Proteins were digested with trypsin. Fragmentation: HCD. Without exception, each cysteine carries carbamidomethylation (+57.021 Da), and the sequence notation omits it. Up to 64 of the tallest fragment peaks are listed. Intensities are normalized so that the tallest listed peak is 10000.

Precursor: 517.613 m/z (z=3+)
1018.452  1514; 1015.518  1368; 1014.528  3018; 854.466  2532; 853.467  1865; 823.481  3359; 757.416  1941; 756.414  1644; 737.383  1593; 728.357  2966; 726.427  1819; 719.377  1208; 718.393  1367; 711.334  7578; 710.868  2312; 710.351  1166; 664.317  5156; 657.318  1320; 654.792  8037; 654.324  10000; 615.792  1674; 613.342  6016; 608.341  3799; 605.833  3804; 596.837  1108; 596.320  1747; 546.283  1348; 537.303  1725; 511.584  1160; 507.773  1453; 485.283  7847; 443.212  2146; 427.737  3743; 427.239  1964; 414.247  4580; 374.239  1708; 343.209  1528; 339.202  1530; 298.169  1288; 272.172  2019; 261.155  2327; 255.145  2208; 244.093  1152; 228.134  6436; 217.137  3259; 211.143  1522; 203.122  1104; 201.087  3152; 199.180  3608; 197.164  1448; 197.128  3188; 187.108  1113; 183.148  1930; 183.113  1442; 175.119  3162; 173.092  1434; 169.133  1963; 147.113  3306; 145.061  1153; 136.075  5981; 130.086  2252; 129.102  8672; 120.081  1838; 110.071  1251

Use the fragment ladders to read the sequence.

At charge 3+, a precursor m/z of 517.613 gives a neutral mass of 1549.817 Da.

Take water plus a proton (19.018) as the start and read the y series from the C-terminus:
y1 175.119: +156.101 = R
y2 272.172: +97.053 = P
y3 343.209: +71.037 = A
y4 414.247: +71.038 = A
y5 485.283: +71.036 = A
y6 613.342: +128.059 = Q
y7 726.427: +113.085 = L/I
y8 823.481: +97.054 = P
How far from the last y ion to MH+? 727.34 = a gap of unknown composition

b ions read from the N-terminal end; the starting point is a proton (1.007):
b2 187.108: +186.101 = a gap that may be S + V (this step gives no order)
b(n) 657.318: +470.210 = a gap of unknown composition
b(n) 728.357: +71.039 = A

So far the sequence reads <186.101><470.210>APLQAAAPR, with masses in place of the unread parts. Read L as L or I.

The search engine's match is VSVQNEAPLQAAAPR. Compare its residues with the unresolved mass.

186.101 = VS (calculated 186.100)
470.210 = VQNE (calculated 470.213)
Total: 1549.821 Da calculated, 1549.817 Da from the precursor.

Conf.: 99%
Matched peaks: 175.119 -> y(1), 187.108 -> b(2), 255.145 -> y(2)-NH3, 272.172 -> y(2), 339.202 -> internal PLQ, 343.209 -> y(3), 414.247 -> y(4), 485.283 -> y(5), 596.320 -> y(6)-NH3, 613.342 -> y(6), 657.318 -> b(6), 710.351 -> b(7)-H2O, 711.334 -> b(7)-NH3, 726.427 -> y(7), 728.357 -> b(7), 823.481 -> y(8)